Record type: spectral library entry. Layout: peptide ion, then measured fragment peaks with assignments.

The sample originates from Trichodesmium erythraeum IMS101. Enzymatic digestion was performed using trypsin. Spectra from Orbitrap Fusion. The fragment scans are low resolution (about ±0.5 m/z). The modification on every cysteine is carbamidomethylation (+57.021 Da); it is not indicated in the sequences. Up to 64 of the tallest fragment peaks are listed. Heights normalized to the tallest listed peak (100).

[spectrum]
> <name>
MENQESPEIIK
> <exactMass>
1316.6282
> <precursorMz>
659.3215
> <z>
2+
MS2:
129.07 = 16 y1-H2O
130.17 = 21
147.02 = 51 y1
175.12 = 15
187.99 = 23
198.01 = 17
215.11 = 22
224.08 = 15
226.98 = 27
233.05 = 72 a2
242.99 = 38 b2-H2O
260.14 = 41 y2
261.04 = 55 b2
270.93 = 14
312.15 = 19
314.03 = 26
326.04 = 16
336.98 = 16
340.12 = 34
355.10 = 18
357.98 = 16 b3-NH3
361.83 = 14
373.16 = 37 y3
373.51 = 16
392.02 = 16
399.15 = 21
406.86 = 15
425.05 = 31
427.03 = 27
436.20 = 24
439.79 = 15
453.11 = 17
454.67 = 20
495.00 = 23
503.23 = 22 b4
510.60 = 18
511.69 = 45
534.25 = 16
538.06 = 18
556.14 = 16
561.15 = 20
599.35 = 100 y5
600.28 = 16 y5 iso1
685.21 = 20
686.34 = 97 y6
687.31 = 27 y6 iso1
691.17 = 17 a6
760.32 = 33
761.31 = 14
763.35 = 17
815.38 = 87 y7
816.43 = 20 y7 iso1
860.67 = 15
861.37 = 45
908.36 = 16
926.40 = 39 y8-NH3
927.36 = 17 y8-NH3 iso1
943.40 = 39 y8
990.39 = 20
1040.46 = 23 y9-NH3 or b9-H2O
1057.54 = 27 y9
1058.53 = 26
1145.46 = 15
1186.52 = 17 y10
Confidence in the match: 0.99

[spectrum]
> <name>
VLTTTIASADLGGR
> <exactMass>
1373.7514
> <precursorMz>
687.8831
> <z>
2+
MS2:
175.14 = 7 y1
185.13 = 30 a2
186.11 = 3
187.12 = 3
203.08 = 3
213.17 = 18 b2
215.15 = 6
268.07 = 9
269.13 = 3
270.13 = 2
272.12 = 2 y3-NH3
280.14 = 3
284.14 = 3
286.12 = 10 a3
289.18 = 4 y3
296.18 = 7 b3-H2O
298.14 = 4
314.15 = 7 b3
317.20 = 4
367.16 = 3
369.20 = 2
379.19 = 3
381.14 = 4
385.16 = 5 y4-NH3
397.17 = 5 b4-H2O
399.14 = 8
402.20 = 42 y4
403.19 = 6 y4 iso1
429.07 = 3
432.17 = 3
452.21 = 4
462.23 = 5
470.17 = 2
480.18 = 8
498.24 = 5 b5-H2O
513.17 = 3
517.16 = 8 y5
518.17 = 3 y5 iso1
563.73 = 2
565.26 = 3
588.23 = 11 y6
589.24 = 2 y6 iso1
593.32 = 4
641.21 = 3
675.27 = 37 y7
676.25 = 9 y7 iso1
721.27 = 5
722.35 = 3
728.30 = 4 y8-H2O
745.99 = 3
746.32 = 100 y8
747.30 = 24 y8 iso1
859.39 = 52 y9
860.37 = 15 y9 iso1
960.41 = 31 y10
961.39 = 12 y10 iso1
1061.47 = 24 y11
1062.48 = 12 y11 iso1
1118.51 = 3
1126.53 = 3
1127.45 = 2
1162.47 = 34 y12
1163.54 = 18 y12 iso1
1164.54 = 3
Confidence in the match: 0.99